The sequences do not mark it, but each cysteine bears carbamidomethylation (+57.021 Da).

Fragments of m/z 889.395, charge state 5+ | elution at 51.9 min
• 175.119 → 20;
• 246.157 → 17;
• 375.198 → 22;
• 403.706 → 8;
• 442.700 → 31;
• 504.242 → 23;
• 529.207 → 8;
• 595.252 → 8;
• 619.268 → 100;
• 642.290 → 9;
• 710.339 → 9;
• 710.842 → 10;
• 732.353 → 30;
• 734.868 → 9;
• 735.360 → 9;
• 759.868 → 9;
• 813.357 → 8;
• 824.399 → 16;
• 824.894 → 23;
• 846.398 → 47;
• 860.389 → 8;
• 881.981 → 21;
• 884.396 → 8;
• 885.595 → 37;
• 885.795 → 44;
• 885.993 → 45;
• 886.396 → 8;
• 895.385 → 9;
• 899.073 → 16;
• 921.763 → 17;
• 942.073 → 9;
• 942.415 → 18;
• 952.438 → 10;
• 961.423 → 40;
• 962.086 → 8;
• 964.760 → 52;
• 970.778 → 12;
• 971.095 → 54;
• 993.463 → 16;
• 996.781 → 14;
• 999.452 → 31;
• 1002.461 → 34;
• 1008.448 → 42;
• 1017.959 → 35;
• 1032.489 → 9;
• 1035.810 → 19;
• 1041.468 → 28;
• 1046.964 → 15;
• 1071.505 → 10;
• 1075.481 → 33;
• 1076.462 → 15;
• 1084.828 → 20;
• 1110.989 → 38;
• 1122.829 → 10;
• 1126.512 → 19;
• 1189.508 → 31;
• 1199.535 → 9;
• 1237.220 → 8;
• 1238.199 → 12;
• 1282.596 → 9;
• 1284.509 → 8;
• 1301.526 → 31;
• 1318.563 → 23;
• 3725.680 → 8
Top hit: MEN(deam)GVLGNALEGVHVEEEEGEKTEDESLVENNDNIDEEAR [fair, 70%]; or MENGVLGN(deam)ALEGVHVEEEEGEKTEDESLVENNDNIDEEAR [speculative, 15%]
The fragments leave the site open.
Protein: Nuclear autoantigenic sperm protein (NASP, P49321)
Residues: 101-140
Organism: Homo sapiens
Assignments under the best match:
y1	175.12
y2	246.16
y3	375.20
y4	504.24
y10²⁺	595.25
y5	619.27
y6	732.35
y7	846.40
prec-H2O⁵⁺	885.80
prec-NH3⁵⁺	885.99
y8	961.42
y10	1189.51
y11-NH3	1301.53
y11	1318.56

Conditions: The specimen is from Homo sapiens. Enzymatic digestion was performed using trypsin. The peptide ions were fragmented by HCD.